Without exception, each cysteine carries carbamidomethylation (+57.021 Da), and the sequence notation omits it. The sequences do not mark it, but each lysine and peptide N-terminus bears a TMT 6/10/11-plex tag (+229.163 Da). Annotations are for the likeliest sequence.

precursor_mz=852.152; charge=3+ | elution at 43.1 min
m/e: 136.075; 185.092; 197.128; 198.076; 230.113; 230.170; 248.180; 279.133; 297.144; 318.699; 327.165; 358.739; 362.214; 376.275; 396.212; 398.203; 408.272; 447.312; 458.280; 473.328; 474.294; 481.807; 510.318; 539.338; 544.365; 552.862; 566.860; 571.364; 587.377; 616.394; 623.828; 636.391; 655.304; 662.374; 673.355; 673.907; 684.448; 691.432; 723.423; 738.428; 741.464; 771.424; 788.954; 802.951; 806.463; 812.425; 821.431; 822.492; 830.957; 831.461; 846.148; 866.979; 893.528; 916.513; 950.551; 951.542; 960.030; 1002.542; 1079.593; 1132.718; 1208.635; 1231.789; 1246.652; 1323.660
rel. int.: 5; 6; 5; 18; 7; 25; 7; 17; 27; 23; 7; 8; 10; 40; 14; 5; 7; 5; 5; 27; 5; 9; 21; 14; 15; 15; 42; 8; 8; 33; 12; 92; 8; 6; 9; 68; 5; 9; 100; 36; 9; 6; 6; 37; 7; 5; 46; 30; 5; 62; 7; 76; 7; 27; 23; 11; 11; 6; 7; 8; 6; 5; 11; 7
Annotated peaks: 376.275 y1, 539.338 y2, 636.391 y3, 318.699 y3^2+, 723.423 y4, 362.214 y4^2+, 822.492 y5, 893.528 y6, 950.551 y7, 1079.593 y8, 1208.635 y9, 1323.660 y10, 358.739 b2^2+, 408.272 b3^2+, 481.807 b4^2+, 510.318 b5^2+, 1132.718 b6, 566.860 b6^2+, 1231.789 b7, 616.394 b7^2+, 673.907 b8^2+, 738.428 b9^2+, 802.951 b10^2+, 831.461 b11^2+, 866.979 b12^2+, 916.513 b13^2+, 960.030 b14^2+, 846.148 parent-18^3+, 185.092 internal SP, 136.075 imm. Y, 230.170 tag ion
ID: KEVFGIVDEEGAVSPYK
Confidence: 99%
Alternative assignments: none in contention
Modifications: only the fixed ones
Share of listed intensity explained: 71%
Backbone bonds with an ion: 15 of 16
Taxon: Oceanidesulfovibrio marinus
Observed mass: 2553.434 Da
Specificity: one end was not made by the enzyme

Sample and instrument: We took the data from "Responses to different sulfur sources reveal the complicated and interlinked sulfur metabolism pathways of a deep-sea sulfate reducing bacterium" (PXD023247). Sample source (organism): Oceanidesulfovibrio marinus. Sample conditions: run type: fraction series; strain: CS1; material: cells. Proteins were cut into peptides with trypsin. The spectra come from Q Exactive Plus, and fragmentation was by HCD.